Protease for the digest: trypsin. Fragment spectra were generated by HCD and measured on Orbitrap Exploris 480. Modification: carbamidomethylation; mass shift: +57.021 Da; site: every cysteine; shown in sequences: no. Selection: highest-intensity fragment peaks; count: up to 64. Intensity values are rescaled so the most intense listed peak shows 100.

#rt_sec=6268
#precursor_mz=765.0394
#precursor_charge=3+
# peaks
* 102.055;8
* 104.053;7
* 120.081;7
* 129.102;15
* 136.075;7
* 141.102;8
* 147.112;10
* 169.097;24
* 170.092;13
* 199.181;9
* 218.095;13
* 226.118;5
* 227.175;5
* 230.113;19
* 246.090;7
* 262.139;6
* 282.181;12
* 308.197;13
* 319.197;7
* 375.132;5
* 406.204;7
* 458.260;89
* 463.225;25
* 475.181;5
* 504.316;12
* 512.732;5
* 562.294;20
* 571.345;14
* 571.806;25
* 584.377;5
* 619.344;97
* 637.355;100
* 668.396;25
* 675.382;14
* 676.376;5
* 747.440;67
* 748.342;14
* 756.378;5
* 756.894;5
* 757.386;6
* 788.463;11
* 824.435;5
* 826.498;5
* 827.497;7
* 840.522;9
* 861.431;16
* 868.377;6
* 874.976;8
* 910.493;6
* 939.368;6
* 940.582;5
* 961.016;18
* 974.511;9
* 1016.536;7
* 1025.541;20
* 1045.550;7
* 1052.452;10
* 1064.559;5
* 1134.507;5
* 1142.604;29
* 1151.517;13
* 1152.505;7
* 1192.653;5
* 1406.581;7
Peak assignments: 147.112: y1 +K, 319.197: y3 +TA, 748.342: y7, 861.431: y8 +I, 974.511: y9 +I, 1045.550: y10 +A, 1142.604: y11 +P, 571.806: y11 2+, 939.368: b8, 1052.452: b9 +L, 1151.517: b10 +V, 129.102: y1-H2O, 104.053: imm M, 120.081: imm F
Plausible peptides:
1) MDFDKMNGLVPAIIQDADTAK (strong)
Modifications: none
Mass error: -7.2 ppm
Matched intensity: 18%
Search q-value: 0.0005
From protein: Histidine biosynthesis bifunctional protein HisIE (hisI, A0A3E4I5C7)
Protein positions: 1-21
Precursor neutral mass: 2292.096 Da